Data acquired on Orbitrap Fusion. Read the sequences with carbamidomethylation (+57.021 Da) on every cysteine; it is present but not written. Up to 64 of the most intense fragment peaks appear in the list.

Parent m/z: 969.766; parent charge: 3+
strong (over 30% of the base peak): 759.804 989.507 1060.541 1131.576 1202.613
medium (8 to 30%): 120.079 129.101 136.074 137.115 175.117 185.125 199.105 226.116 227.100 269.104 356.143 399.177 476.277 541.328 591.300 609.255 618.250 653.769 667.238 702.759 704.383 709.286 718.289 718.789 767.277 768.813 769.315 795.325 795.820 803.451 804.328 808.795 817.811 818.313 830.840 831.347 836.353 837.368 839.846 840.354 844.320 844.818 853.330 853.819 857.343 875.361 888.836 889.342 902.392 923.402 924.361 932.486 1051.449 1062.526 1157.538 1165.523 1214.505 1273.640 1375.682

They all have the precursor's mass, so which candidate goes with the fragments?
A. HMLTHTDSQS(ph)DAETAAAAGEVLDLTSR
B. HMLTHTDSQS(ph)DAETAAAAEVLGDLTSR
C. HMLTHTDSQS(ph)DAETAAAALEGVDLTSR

It is A, HMLTHTDSQS(ph)DAETAAAAGEVLDLTSR.

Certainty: good
Explained peaks: 175.117 [y1 +R] | 476.277 [y4 +LTS] | 591.300 [y5 +D] | 704.383 [y6 +L] | 803.451 [y7 +V] | 932.486 [y8 +E] | 989.507 [y9 +G] | 1060.541 [y10 +A] | 1131.576 [y11 +A] | 1202.613 [y12 +A] | 1273.640 [y13 +A] | 269.104 [b2 +HM] | 836.353 [b7] | 923.402 [b8 +S] | 1051.449 [b9 +Q] | 667.238 [b11^2 +S(ph)D] | 702.759 [b12^2 +A] | 767.277 [b13^2 +E] | 817.811 [b14^2 +T] | 853.330 [b15^2 +A] | 888.836 [b16^2 +A] | 924.361 [b17^2 +A] | 618.250 [b11-98^2] | 653.769 [b12-98^2] | 718.289 [b13-98^2] | 768.813 [b14-98^2] | 808.795 [b14-18^2] | 804.328 [b15-98^2] | 844.320 [b15-18^2] | 844.818 [b15-17^2] | 839.846 [b16-98^2] | 875.361 [b17-98^2] | 718.789 [b13-98^2 13C] | 769.315 [b14-98^2 13C] | 818.313 [b14^2 13C] | 837.368 [b7 13C] | 840.354 [b16-98^2 13C] | 853.819 [b15^2 13C] | 889.342 [b16^2 13C]